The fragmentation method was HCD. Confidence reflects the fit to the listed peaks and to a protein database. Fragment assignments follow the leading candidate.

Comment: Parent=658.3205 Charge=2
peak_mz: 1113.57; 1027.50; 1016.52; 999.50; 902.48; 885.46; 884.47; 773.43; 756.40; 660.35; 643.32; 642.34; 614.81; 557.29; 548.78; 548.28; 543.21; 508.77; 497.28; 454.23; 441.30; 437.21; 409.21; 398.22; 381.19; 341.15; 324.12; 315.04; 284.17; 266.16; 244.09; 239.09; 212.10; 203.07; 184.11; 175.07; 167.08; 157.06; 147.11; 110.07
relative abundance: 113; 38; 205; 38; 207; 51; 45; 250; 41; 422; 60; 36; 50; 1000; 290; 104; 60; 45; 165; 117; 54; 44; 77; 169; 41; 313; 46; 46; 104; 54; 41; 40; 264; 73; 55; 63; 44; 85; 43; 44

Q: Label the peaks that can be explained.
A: 147.11 y1+ +K; 284.17 y2+ +H; 398.22 y3+ +N; 497.28 y4+ +V; 660.35 y5+ +Y; 773.43 y6+ +L; 902.48 y7+ +E; 1016.52 y8+ +N; 508.77 y8++; 1113.57 y9+ +P; 557.29 y9++; 614.81 y10++ +D; 203.07 b2+ +SD; 543.21 b5+ +PNE; 266.16 y2-H2O+; 381.19 y3-NH3+; 643.32 y5-NH3+; 756.40 y6-NH3+; 884.47 y7-H2O+; 885.46 y7-NH3+; 999.50 y8-NH3+; 548.28 y9-H2O++; 548.78 y9-NH3++; 175.07 a2+; 184.11 internal PN-CO; 212.10 internal PN; 244.09 internal NE; 341.15 internal PNE; 454.23 internal PNEL; 110.07 imm H

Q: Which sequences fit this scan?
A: SDPNELYVNHK [firm]

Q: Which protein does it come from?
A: DNA-directed RNA polymerases I and III subunit RPAC1 (POLR1C, O15160), residues 157 to 167.

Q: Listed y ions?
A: y1, y2, y3, y4, y5, y6, y7, y8, y9 and y10.